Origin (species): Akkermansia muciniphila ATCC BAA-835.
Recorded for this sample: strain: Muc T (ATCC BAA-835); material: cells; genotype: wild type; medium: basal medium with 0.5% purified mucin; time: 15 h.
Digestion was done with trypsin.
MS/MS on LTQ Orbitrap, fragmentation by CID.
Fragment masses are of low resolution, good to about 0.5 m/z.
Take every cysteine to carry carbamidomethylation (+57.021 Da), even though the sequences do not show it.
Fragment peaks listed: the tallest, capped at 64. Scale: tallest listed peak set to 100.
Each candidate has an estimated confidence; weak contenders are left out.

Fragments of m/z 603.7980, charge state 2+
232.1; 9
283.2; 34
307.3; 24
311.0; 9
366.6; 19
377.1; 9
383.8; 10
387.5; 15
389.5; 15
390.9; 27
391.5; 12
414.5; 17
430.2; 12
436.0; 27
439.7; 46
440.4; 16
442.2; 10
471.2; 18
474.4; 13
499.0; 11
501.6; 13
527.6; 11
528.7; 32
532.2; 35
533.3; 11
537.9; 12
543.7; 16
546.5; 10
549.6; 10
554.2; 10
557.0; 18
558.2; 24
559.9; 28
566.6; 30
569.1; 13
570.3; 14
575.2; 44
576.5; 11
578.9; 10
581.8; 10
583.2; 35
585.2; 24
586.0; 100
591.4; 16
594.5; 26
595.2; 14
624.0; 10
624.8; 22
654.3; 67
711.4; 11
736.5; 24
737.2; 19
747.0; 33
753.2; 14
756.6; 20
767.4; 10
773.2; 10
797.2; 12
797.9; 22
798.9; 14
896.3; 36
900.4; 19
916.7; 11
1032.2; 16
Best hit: FYELALYCK
Certainty: 0.98
Formula: C58H83N11O15S
Explained intensity: 18%
Bonds covered: 6 of 8
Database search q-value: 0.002
Protein's organism: Akkermansia muciniphila
Residues whose order the peaks leave open: F1-Y2, C8-K9
Fragment annotation: y4 at 583.2, y5 at 654.3, y6 at 767.4, y7 at 896.3, b2 at 311.0, b6 at 737.2, b7 at 900.4, a2 at 283.2